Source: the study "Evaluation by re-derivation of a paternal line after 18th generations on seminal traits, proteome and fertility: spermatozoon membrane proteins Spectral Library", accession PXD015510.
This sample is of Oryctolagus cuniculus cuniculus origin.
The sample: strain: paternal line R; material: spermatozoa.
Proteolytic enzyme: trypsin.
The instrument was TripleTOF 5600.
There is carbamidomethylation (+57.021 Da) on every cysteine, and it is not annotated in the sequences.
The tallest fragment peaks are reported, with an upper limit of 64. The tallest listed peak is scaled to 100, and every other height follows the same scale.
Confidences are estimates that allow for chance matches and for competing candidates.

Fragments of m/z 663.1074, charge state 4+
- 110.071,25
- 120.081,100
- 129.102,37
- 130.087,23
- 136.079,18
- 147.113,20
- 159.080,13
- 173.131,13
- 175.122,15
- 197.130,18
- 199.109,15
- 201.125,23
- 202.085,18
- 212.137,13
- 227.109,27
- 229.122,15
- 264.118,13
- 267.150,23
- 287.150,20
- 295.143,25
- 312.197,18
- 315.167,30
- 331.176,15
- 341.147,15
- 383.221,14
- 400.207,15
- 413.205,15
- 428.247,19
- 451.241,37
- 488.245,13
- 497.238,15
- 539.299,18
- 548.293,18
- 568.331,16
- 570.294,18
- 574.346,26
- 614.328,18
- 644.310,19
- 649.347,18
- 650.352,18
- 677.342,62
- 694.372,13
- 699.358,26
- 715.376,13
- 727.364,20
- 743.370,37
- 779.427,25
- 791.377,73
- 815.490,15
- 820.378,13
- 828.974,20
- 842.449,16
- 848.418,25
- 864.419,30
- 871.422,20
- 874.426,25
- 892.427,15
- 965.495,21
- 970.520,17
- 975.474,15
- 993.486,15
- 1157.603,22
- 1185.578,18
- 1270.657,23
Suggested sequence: FFRPENTTVSSRPSVEQLSNLIK
Chance of being right: 99%
Mods: none
Precursor mass error: +3.1 ppm
Source protein: Trafficking protein particle complex subunit 8 (TRAPPC8, G1T557)
Location: 1288-1310
Order not fixed by the main ion series: S10-E16, Q17-L18, S19-I22
What each peak is: 120.081 immonium F, 129.102 y1-H2O, 130.087 y1-NH3, 147.113 y1, 267.150 a2, 295.143 b2, 428.247 internal LSNL, 451.241 b3, 497.238 b8++, 548.293 b4, 574.346 y5, 677.342 b5, 779.427 y14++, 791.377 b6, 815.490 y7, 828.974 y15++, 874.426 b7-H2O, 892.427 b7, 975.474 b8-H2O, 993.486 b8